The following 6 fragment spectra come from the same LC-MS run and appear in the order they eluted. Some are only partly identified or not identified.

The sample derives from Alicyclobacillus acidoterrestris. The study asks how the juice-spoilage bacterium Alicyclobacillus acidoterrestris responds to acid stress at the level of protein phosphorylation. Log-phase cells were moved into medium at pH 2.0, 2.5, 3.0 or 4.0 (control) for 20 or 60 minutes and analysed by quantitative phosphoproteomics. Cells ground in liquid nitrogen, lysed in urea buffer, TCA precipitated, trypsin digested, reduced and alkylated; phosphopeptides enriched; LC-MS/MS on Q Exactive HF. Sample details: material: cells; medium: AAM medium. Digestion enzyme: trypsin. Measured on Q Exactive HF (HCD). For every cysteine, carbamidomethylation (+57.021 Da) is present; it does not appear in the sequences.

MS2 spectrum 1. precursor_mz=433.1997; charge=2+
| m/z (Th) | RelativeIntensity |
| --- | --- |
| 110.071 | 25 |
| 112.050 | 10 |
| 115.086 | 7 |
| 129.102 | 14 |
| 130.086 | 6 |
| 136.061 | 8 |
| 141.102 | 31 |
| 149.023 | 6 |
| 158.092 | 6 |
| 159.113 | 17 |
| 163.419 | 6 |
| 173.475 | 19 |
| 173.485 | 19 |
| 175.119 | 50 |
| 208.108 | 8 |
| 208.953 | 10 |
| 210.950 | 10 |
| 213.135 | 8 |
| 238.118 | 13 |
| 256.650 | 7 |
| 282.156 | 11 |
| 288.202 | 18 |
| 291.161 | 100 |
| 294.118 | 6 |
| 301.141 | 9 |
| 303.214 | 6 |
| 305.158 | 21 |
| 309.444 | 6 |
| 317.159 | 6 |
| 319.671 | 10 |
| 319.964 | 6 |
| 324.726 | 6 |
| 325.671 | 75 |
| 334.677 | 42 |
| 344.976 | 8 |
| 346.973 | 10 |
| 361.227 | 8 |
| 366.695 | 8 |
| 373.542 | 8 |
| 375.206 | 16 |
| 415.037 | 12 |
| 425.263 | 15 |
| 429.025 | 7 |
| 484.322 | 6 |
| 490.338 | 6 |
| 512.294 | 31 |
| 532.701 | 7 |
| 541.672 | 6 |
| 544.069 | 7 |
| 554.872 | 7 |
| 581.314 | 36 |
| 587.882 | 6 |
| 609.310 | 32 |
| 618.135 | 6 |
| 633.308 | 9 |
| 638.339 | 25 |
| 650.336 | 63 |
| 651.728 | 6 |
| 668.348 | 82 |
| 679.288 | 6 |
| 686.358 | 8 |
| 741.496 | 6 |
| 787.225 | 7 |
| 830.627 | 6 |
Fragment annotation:
| m/z | ion |
|---|---|
| 175.119 | y1 +R |
| 288.202 | y2 +I |
| 425.263 | y3 +H |
| 512.294 | y4 +S |
| 256.650 | y4²⁺ |
| 679.288 | y5 +S[Phospho] |
| 158.092 | y1-NH3 |
| 581.314 | y5-H3PO4 |
| 291.161 | y5-H3PO4²⁺ |
| 668.348 | y6-H3PO4 |
| 334.677 | y6-H3PO4²⁺ |
| 159.113 | a2 |
| 110.071 | Imm-H |
Peptide call: VSS[Phospho]SHIR, confident
Mods: phosphorylation on S3 | Chemical formula: C32H57N12O14P | Monoisotopic mass: 864.3855 Da | Explained intensity: 41% | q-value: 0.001 | Neutral mass: 864.385 Da | Order not shown by the fragments: V1-S2

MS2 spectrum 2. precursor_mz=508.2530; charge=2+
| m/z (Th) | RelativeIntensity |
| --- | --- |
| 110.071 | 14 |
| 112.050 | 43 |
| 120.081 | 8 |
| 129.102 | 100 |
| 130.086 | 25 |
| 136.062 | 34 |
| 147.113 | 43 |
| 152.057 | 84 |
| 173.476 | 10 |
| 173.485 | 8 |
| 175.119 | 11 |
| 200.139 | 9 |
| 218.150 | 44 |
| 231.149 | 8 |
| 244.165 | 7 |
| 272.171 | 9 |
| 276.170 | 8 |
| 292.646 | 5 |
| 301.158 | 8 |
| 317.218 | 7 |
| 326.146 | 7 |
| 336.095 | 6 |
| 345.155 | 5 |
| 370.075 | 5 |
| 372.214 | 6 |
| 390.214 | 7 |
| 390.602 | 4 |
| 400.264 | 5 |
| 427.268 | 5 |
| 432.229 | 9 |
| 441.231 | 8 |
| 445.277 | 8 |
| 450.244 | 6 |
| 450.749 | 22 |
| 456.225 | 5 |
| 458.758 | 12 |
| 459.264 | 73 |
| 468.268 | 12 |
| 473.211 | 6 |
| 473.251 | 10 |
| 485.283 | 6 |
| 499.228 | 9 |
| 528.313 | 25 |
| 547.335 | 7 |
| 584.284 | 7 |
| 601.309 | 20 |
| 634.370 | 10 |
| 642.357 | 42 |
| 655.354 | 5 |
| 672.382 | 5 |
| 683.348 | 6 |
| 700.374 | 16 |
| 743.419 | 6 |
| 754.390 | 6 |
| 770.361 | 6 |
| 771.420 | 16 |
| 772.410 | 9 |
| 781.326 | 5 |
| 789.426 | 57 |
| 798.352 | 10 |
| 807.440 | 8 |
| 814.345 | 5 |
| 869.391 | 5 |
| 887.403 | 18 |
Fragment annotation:
| m/z | ion |
|---|---|
| 147.113 | y1 +K |
| 218.150 | y2 +A |
| 317.218 | y3 +V |
| 445.277 | y4 +Q |
| 887.403 | y7 +FNT[Phospho] |
| 276.170 | b2 +KF |
| 390.214 | b3 +N |
| 798.352 | b6 +T[Phospho]QV |
| 869.391 | b7 +A |
| 129.102 | y1-H2O |
| 130.086 | y1-NH3 |
| 200.139 | y2-H2O |
| 427.268 | y4-H2O |
| 528.313 | y5-H3PO4 |
| 642.357 | y6-H3PO4 |
| 789.426 | y7-H3PO4 |
| 473.251 | b4-H3PO4 |
| 601.309 | b5-H3PO4 |
| 301.158 | b5-H3PO4²⁺ |
| 700.374 | b6-H3PO4 |
| 781.326 | b6-NH3 |
| 771.420 | b7-H3PO4 |
| 770.361 | a6 |
| 459.264 | precursor-H3PO4²⁺ |
| 120.081 | Imm-F |
Peptide call: KFNT[Phospho]QVAK, confident
Mods: phosphorylation on T4 | Chemical formula: C42H71N12O15P | Monoisotopic mass: 1014.4899 Da | Explained intensity: 57% | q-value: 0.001 | Neutral mass: 1014.491 Da | Order not shown by the fragments: none

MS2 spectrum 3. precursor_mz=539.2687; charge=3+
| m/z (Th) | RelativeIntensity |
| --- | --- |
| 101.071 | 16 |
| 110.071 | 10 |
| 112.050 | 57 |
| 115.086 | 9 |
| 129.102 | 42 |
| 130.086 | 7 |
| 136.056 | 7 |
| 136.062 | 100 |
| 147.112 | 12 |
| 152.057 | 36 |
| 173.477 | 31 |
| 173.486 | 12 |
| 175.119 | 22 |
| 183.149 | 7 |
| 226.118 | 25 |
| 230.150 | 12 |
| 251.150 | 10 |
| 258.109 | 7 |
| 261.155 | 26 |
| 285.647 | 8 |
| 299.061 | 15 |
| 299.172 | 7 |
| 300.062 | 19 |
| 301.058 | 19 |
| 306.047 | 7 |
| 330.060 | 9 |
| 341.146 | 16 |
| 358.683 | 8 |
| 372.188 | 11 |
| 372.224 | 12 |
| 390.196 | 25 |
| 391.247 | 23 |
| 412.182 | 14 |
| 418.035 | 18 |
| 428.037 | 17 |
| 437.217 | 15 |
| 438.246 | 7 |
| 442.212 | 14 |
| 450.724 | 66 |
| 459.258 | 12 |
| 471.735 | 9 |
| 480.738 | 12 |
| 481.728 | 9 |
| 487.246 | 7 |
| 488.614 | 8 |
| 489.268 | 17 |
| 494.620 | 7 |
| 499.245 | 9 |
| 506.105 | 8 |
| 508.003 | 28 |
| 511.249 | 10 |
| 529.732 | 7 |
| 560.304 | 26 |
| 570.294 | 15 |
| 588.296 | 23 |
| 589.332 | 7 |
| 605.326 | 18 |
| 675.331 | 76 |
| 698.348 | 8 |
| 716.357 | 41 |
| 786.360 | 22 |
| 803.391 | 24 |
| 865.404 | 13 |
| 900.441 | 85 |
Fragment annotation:
| m/z | ion |
|---|---|
| 147.112 | y1 +K |
| 261.155 | y3 +GG |
| 390.196 | y4 +E |
| 489.268 | y5 +V |
| 560.304 | y6 +A |
| 675.331 | y7 +D |
| 803.391 | y8 +Q |
| 900.441 | y9 +P |
| 450.724 | y9²⁺ |
| 230.150 | b2 +TK |
| 372.224 | b4 +AA |
| 459.258 | b5 +S |
| 588.296 | b6 +E |
| 716.357 | b7 +Q |
| 358.683 | b7²⁺ |
| 129.102 | y1-H2O |
| 130.086 | y1-NH3 |
| 372.188 | y4-H2O |
| 786.360 | y8-NH3 |
| 442.212 | y9-NH3²⁺ |
| 285.647 | b6-H2O²⁺ |
| 698.348 | b7-H2O |
| 226.118 | int(QP) |
| 258.109 | int(EQ) |
| 341.146 | int(PQD) |
| 412.182 | int(PQDA) |
| 511.249 | int(PQDAV) |
| 101.071 | Imm-Q |
Peptide call: TKAASEQPQDAVEGGK, confident
Mods: none | Chemical formula: C66H110N20O27 | Monoisotopic mass: 1614.7849 Da | Explained intensity: 52% | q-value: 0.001 | Neutral mass: 1614.784 Da | Order not shown by the fragments: T1-K2

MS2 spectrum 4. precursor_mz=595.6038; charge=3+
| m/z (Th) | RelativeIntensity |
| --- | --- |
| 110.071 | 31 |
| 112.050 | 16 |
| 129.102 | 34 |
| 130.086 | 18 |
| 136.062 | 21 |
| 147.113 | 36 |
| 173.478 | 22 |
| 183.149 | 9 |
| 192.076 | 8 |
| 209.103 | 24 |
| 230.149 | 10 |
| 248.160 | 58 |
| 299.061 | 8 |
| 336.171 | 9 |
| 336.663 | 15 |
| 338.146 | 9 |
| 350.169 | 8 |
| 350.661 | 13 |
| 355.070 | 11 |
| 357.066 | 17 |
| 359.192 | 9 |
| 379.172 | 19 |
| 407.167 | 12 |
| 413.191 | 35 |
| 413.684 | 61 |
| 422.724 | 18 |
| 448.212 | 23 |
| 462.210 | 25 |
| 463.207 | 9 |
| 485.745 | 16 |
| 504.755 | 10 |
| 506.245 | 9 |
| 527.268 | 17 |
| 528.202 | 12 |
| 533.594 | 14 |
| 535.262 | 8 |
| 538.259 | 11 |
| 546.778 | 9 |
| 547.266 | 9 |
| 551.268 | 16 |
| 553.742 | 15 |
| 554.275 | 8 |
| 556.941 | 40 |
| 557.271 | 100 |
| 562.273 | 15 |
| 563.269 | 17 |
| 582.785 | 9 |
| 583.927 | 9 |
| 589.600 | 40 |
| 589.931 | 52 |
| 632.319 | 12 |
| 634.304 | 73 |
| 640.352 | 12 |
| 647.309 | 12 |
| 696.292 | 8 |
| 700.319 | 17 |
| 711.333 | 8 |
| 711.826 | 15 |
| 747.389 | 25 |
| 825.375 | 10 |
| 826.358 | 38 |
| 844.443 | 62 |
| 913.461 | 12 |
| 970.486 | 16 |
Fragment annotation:
| m/z | ion |
|---|---|
| 147.113 | y1 +K |
| 248.160 | y2 +T |
| 506.245 | y4 +EE |
| 634.304 | y6 +GA |
| 747.389 | y7 +L |
| 844.443 | y8 +P |
| 422.724 | y8²⁺ |
| 129.102 | y1-H2O |
| 130.086 | y1-NH3 |
| 230.149 | y2-H2O |
| 359.192 | y3-H2O |
| 913.461 | y9-H3PO4 |
| 970.486 | y10-H3PO4 |
| 485.745 | y10-H3PO4²⁺ |
| 554.275 | y11-H3PO4²⁺ |
| 632.319 | y13-H3PO4²⁺ |
| 407.167 | b4-NH3 |
| 463.207 | b5-H2O |
| 562.273 | b6-H2O |
| 700.319 | b7-NH3 |
| 350.169 | b7-H2O²⁺ |
| 350.661 | b7-NH3²⁺ |
| 379.172 | b8-NH3²⁺ |
| 527.268 | b11-H3PO4²⁺ |
| 696.292 | b14-NH3²⁺ |
| 589.600 | precursor-H2O³⁺ |
| 589.931 | precursor-NH3³⁺ |
| 110.071 | Imm-H |
Peptide call: QGTHGVHGS[Phospho]PLGAEETK, confident
Mods: phosphorylation on S9 | Chemical formula: C71H114N23O29P | Monoisotopic mass: 1783.7890 Da | Explained intensity: 49% | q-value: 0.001 | Neutral mass: 1783.790 Da | Order not shown by the fragments: Q1-S9, G12-A13

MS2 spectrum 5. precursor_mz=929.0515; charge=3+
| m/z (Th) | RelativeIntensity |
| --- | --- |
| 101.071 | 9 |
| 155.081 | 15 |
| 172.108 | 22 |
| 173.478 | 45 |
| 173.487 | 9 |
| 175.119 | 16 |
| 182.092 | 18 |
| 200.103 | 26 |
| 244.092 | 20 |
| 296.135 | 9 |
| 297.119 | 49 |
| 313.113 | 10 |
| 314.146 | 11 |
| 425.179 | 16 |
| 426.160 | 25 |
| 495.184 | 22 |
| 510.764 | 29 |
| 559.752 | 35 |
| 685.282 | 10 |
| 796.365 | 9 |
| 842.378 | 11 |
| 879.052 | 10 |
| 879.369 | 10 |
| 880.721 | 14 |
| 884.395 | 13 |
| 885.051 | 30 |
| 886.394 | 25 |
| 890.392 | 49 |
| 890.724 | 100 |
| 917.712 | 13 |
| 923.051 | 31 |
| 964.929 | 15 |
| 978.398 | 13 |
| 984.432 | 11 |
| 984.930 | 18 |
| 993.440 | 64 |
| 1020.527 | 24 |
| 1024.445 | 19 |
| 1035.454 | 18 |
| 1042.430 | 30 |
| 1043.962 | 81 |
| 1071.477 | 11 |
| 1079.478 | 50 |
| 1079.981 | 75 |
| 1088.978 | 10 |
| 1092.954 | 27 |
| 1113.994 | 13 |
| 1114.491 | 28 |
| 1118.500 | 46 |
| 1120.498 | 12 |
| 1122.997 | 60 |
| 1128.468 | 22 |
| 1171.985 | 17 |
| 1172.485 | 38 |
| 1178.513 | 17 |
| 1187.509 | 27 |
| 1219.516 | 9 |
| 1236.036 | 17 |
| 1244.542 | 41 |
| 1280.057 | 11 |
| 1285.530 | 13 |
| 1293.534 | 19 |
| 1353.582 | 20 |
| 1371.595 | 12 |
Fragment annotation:
| m/z | ion |
|---|---|
| 175.119 | y1 +R |
| 796.365 | y7 |
| 1024.445 | y10 +GGN |
| 1187.509 | y11 +Y |
| 1371.595 | y13 +PS |
| 978.398 | y18²⁺ |
| 1042.430 | y20²⁺ +GA |
| 1092.954 | y21²⁺ +T |
| 1128.468 | y22²⁺ +A |
| 1171.985 | y23²⁺ +S |
| 1293.534 | y25²⁺ +NE |
| 200.103 | b2 +QA |
| 314.146 | b3 +N |
| 1353.582 | y13-H2O |
| 842.378 | y16-H3PO4²⁺ |
| 964.929 | y19-H3PO4²⁺ |
| 993.440 | y20-H3PO4²⁺ |
| 1043.962 | y21-H3PO4²⁺ |
| 1079.478 | y22-H3PO4²⁺ |
| 1122.997 | y23-H3PO4²⁺ |
| 1244.542 | y25-H3PO4²⁺ |
| 1280.057 | y26-H3PO4²⁺ |
| 182.092 | b2-H2O |
| 296.135 | b3-H2O |
| 297.119 | b3-NH3 |
| 425.179 | b4-H2O |
| 426.160 | b4-NH3 |
| 685.282 | b7-NH3 |
| 101.071 | a1 |
| 172.108 | a2 |
| 923.051 | precursor-H2O³⁺ |
| 244.092 | int(NE) |
| 1079.981 | y22-H3PO4²⁺ isotope |
| 1172.485 | y23²⁺ isotope |
Peptide call: QANESATGASSSS[Phospho]RPSYGGNSQGGYER, possible; alternatively QANESATGASSS[Phospho]SRPSYGGNSQGGYER, unlikely; alternatively QANESATGASSSSRPS[Phospho]YGGNSQGGYER, unlikely
Neutral mass: 2784.133 Da

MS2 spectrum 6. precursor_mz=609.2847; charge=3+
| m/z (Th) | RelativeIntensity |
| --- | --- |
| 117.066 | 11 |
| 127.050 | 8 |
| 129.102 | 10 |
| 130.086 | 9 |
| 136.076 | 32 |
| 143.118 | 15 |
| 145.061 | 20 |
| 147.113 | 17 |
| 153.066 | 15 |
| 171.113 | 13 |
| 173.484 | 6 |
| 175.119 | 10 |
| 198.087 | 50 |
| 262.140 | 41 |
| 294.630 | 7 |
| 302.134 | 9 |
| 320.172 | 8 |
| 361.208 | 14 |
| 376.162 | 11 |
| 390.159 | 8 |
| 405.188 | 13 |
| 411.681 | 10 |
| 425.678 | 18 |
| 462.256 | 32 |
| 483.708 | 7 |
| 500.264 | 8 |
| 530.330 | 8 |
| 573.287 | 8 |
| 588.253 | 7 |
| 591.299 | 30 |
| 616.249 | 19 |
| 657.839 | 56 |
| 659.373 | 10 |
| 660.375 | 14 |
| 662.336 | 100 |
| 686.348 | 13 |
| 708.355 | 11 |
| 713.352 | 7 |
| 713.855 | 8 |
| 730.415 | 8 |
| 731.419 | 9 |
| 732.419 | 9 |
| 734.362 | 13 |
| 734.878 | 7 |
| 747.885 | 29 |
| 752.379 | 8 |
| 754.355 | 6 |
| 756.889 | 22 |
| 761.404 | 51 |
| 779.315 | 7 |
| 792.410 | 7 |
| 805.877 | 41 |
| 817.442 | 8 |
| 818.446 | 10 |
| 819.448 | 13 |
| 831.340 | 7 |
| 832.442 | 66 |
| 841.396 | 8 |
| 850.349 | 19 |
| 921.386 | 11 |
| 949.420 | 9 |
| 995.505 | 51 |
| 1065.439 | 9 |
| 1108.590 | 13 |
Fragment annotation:
| m/z | ion |
|---|---|
| 147.113 | y1 +K |
| 262.140 | y2 +D |
| 361.208 | y3 +V |
| 462.256 | y4 +T |
| 591.299 | y5 +E |
| 662.336 | y6 +A |
| 761.404 | y7 +V |
| 832.442 | y8 +A |
| 995.505 | y9 +Y |
| 1108.590 | y10 +L |
| 805.877 | y14²⁺ |
| 841.396 | y15²⁺ +A |
| 145.061 | b2 +GS |
| 831.340 | b8 |
| 1065.439 | b10 +YA |
| 129.102 | y1-H2O |
| 130.086 | y1-NH3 |
| 573.287 | y5-H2O |
| 657.839 | y12-H3PO4²⁺ |
| 708.355 | y13-H3PO4²⁺ |
| 756.889 | y14-H3PO4²⁺ |
| 792.410 | y15-H3PO4²⁺ |
| 127.050 | b2-H2O |
| 198.087 | b3-H2O |
| 117.066 | a2 |
| 143.118 | int(AV-CO) |
| 171.113 | int(AV) |
| 302.134 | int(AET) |
| 616.249 | int(PTS[Phospho]HL) |
| 779.315 | int(PTS[Phospho]HLY) |
| 136.076 | Imm-Y |
Peptide call: GSAPTS[Phospho]HLYAVAETVDK, probable; alternatively GSAPT[Phospho]SHLYAVAETVDK, unlikely
Mods: phosphorylation on S6 | Chemical formula: C76H121N20O30P | Monoisotopic mass: 1824.8295 Da | Explained intensity: 69% | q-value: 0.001 | Neutral mass: 1824.832 Da | Order not shown by the fragments: G1-S2, P4-H7